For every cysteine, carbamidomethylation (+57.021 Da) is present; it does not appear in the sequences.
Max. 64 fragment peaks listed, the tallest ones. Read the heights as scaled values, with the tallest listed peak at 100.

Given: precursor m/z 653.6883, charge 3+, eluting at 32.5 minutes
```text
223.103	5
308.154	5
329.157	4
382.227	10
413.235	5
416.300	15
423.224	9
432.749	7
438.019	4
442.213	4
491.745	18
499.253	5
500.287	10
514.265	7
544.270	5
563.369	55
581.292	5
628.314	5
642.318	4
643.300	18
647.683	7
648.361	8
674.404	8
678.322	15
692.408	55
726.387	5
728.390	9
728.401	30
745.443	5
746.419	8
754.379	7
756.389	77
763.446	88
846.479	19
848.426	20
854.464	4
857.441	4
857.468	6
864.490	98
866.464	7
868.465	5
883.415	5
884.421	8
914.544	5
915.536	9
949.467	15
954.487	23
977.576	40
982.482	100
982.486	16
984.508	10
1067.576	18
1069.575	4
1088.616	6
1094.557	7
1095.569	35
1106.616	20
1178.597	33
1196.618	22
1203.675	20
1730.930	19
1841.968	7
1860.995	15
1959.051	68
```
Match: VEERELPELTAEFIKR [0.99]
Precursor error: -2.2 ppm
Protein: Trigger factor (tig, P0A851)
Position in protein: 240-255
Species: Escherichia coli
Observed mass: 1958.043 Da
Residues the ladder does not order: V1-E2, E3-R4, I14-R16
Peak assignments: 382.23 = y6++ | 416.30 = y3 | 432.75 = y7++ | 491.75 = b8++ | 514.27 = b4 | 563.37 = y4 | 643.30 = b5 | 647.68 = precursor-H2O+++ | 674.40 = y5-H2O | 692.41 = y5 | 728.39 = a6 | 745.44 = y6-H2O | 746.42 = y6-NH3 | 756.39 = b6 | 763.45 = y6 | 846.48 = y7-H2O | 857.47 = y14-NH3++ | 864.49 = y7 | 954.49 = a8 | 977.58 = y8 | 982.49 = b8 | 1067.58 = a9 | 1088.62 = y9-H2O | 1095.57 = b9 | 1106.62 = y9 | 1178.60 = b10-H2O | 1196.62 = b10 | 1203.68 = y10 | 1730.93 = y14 | 1841.97 = y15-H2O | 1959.05 = precursor

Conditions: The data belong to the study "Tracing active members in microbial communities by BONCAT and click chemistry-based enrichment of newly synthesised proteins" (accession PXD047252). Species listed for the study: Saccharomyces cerevisiae and Escherichia coli str. K-12 substr. W3110. Conditions of this sample: extract: newly synthesised protein eluate (amino acid-blocked streptavidin beads). Proteolysis: trypsin. Instrument used: Bruker Daltonics timsTOF series.